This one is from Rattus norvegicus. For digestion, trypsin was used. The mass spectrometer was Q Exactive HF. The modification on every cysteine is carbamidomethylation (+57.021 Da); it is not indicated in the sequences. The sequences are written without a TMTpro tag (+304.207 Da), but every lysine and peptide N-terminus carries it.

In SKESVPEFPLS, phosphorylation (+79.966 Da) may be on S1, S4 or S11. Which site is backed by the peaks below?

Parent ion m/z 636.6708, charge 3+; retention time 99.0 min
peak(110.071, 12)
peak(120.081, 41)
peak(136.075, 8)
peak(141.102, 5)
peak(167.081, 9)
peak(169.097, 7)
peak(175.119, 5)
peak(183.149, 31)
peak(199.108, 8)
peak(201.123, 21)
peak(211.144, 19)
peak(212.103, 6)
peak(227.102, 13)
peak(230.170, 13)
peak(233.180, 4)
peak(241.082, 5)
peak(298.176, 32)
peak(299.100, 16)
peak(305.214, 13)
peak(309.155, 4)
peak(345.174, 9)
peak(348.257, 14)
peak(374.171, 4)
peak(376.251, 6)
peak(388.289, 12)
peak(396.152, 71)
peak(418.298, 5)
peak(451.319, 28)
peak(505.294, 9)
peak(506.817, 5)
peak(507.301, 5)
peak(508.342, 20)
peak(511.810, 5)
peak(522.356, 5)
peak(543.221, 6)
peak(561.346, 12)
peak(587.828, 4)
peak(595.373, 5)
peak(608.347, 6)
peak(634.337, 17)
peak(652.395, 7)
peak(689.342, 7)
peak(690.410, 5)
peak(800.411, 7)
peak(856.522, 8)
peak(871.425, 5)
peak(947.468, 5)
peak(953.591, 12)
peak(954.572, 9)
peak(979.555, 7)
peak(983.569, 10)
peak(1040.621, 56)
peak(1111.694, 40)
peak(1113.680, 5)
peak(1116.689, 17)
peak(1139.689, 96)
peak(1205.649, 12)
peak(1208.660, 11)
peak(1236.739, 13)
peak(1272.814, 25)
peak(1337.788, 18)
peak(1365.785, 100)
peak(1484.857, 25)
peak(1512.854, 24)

Modification site S11, peptide SKESVPEFPLS[Phospho]. On the basis of y3 at 396.152, b5 at 1139.689 and b7 at 1365.785, the site that fits is S11, not S4. ion(s): y3 at 396.152, b5 at 1139.689 and b7 at 1365.785 | fits: S11 | does not fit: S1.

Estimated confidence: very strong, 99%
Matched peaks: 1365.785 -> b7, 1139.689 -> b5, 396.152 -> y3, 1040.621 -> b4, 120.081 -> imm F, 1111.694 -> a5, 298.176 -> y3-H3PO4, 183.149 -> internal-PL-CO, 1484.857 -> a8, 1512.854 -> b8, 201.123 -> y2-H3PO4, 211.144 -> internal-PL, 1337.788 -> a7, 299.100 -> y2, 1236.739 -> b6, 227.102 -> internal-PE, 305.214 -> whole tag, 561.346 -> b5-H2O++, 953.591 -> b3, 199.108 -> internal-PE-CO, 543.221 -> y4, 511.810 -> b4-H2O++, 374.171 -> internal-PEF